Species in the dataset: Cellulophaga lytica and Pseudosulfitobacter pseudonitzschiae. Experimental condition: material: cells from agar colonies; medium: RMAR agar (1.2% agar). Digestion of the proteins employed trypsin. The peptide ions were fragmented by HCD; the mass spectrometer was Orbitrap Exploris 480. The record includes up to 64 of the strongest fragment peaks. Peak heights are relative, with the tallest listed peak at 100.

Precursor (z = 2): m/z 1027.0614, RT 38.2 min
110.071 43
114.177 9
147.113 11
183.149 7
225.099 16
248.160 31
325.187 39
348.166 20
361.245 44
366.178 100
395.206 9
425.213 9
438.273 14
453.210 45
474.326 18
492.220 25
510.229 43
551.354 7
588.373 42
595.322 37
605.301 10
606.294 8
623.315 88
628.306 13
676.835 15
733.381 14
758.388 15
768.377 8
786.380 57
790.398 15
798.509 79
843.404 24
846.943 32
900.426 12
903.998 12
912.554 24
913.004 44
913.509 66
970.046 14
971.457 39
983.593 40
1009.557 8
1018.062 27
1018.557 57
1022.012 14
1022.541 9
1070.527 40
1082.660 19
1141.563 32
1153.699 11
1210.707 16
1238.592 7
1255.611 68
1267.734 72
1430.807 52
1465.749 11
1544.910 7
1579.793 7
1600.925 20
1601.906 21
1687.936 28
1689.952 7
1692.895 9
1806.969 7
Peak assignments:
* 147.113 = y1+ +K
* 248.160 = y2+ +T
* 361.245 = y3+ +L
* 474.326 = y4+ +I
* 588.373 = y5+ +N
* 798.509 = y7+ +PI
* 912.554 = y8+ +N
* 983.593 = y9+ +A
* 1082.660 = y10+ +V
* 1153.699 = y11+ +A
* 1210.707 = y12+ +G
* 1267.734 = y13+ +G
* 1430.807 = y14+ +Y
* 1600.925 = y16+ +GL
* 1687.936 = y17+ +S
* 913.004 = y18++ +H
* 366.178 = b3+ +DLH
* 453.210 = b4+ +S
* 510.229 = b5+ +G
* 623.315 = b6+ +L
* 786.380 = b7+ +Y
* 843.404 = b8+ +G
* 900.426 = b9+ +G
* 971.457 = b10+ +A
* 1070.527 = b11+ +V
* 1141.563 = b12+ +A
* 1255.611 = b13+ +N
* 628.306 = b13++
* 676.835 = b14++ +P
* 1465.749 = b15+ +I
* 733.381 = b15++
* 1579.793 = b16+ +N
* 790.398 = b16++
* 1692.895 = b17+ +I
* 846.943 = b17++
* 1806.969 = y18-H2O+
* 903.998 = y18-H2O++
* 348.166 = b3-H2O+
* 492.220 = b5-H2O+
* 605.301 = b6-H2O+
* 768.377 = b7-H2O+
* 1238.592 = b13-NH3+
* 425.213 = a4+
* 595.322 = a6+
* 758.388 = a7+
* 1018.062 = p-H2O++
* 1018.557 = p-NH3++
* 225.099 = int. HS
* 325.187 = int. NPI
* 395.206 = int. LHSG
* 438.273 = int. PINI
* 551.354 = int. PINIL
* 110.071 = Imm-H
* 913.509 = y18++ isotope
Putative peptide: DLHSGLYGGAVANPINILTK
Confidence in the match: 99%
Formula: C92H149N25O28
Explained intensity: 94%
Bonds covered: 18 of 19
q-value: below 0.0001
From protein: Beta-Ala-His dipeptidase (Celly_1612, F0RA92)
Position in protein: 216-235
Measured neutral mass: 2052.108 Da
Residues whose order the peaks leave open: D1-L2